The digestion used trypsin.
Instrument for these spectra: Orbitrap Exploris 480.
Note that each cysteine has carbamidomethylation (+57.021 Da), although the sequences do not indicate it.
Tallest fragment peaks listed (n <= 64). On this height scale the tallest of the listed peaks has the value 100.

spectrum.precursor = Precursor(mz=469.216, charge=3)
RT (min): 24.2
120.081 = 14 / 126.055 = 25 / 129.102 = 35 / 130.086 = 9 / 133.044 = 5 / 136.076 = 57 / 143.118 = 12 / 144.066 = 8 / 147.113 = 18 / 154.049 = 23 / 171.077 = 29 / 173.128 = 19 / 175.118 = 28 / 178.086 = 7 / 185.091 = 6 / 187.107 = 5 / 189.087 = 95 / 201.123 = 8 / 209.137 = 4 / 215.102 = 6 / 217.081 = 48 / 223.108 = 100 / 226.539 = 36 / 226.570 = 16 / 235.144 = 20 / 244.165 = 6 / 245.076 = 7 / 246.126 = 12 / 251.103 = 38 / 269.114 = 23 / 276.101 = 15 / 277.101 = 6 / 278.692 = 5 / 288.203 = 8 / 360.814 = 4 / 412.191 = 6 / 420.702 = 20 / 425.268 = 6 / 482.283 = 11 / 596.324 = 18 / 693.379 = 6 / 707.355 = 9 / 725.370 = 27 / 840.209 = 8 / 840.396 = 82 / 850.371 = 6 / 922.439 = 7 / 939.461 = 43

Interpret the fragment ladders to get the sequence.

Precursor at m/z 469.216 and 3+, hence neutral mass 1404.626 Da.

y ladder from the C-terminus, baseline water + proton = 19.018:
y1 175.118: +156.100 = R
y2 288.203: +113.085 = L/I
y3 425.268: +137.065 = H
y4 482.283: +57.015 = G
y5 596.324: +114.041 = N
y6 725.370: +129.046 = E
y7 840.396: +115.026 = D
y8 939.461: +99.065 = V
From the end of the y ladder to the whole peptide (MH+): 466.17 = an unread stretch

Putting the steps together: <466.17>VDENGHLR. This is not a full sequence. Each L may be isoleucine.

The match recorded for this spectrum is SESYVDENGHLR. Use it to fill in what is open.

SESY accounts for the 466.17 gap (calc. 466.170).
Its calculated mass is 1404.627 Da, and the precursor gives 1404.626.

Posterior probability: 99%
Peak annotations: y1 at 175.118, y2 at 288.203, y3 at 425.268, y4 at 482.283, y5 at 596.324, y6 at 725.370, y7 at 840.396, y7^2+ at 420.702, y8 at 939.461, b2 at 217.081, y6-H2O at 707.355, y7-NH3^2+ at 412.191, y8-NH3 at 922.439, a2 at 189.087, VD-CO internal at 187.107, VD internal at 215.102, SY-CO internal at 223.108, DE internal at 245.076, SY internal at 251.103, imm(Y) at 136.076